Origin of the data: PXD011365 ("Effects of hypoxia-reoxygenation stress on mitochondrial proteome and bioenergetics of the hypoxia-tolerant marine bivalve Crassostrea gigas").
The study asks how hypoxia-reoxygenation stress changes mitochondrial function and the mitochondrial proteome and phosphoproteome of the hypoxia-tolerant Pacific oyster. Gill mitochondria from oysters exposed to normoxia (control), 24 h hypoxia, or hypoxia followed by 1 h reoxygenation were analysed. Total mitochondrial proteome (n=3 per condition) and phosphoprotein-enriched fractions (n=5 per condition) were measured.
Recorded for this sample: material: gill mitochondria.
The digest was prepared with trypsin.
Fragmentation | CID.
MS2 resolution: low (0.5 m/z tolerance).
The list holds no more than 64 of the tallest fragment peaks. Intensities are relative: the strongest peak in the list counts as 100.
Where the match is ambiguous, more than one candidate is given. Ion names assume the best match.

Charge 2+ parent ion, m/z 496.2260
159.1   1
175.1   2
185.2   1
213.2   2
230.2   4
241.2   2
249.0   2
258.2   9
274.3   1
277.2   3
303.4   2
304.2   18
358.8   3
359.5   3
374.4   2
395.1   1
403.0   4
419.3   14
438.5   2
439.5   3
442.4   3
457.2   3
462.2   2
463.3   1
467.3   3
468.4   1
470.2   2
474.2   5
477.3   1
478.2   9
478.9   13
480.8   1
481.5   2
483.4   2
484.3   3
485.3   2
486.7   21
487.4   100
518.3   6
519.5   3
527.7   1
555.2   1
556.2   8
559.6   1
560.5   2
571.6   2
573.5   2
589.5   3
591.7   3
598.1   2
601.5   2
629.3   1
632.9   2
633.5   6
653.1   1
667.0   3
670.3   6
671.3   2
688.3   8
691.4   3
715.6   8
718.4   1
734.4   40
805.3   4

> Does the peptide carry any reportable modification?
No, nothing to report.

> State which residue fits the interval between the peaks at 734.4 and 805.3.
Subtraction gives 70.9, which matches the residue mass of alanine (A) (71.0).

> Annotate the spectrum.
y1 +R 175.1, y2 +E 304.2, y3 +D 419.3, y4 +V 518.3, y5 +D 633.5, y6 +T 734.4, y7 +A 805.3, b2 +WA 258.2, b4 +TD 474.2, b5 +V 573.5, b6 +D 688.3, b6-18 670.3, a2 230.2, prec-18(2+) 487.4, b6-18+i 671.3

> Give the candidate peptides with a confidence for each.
WATDVDER
Probability correct: 0.99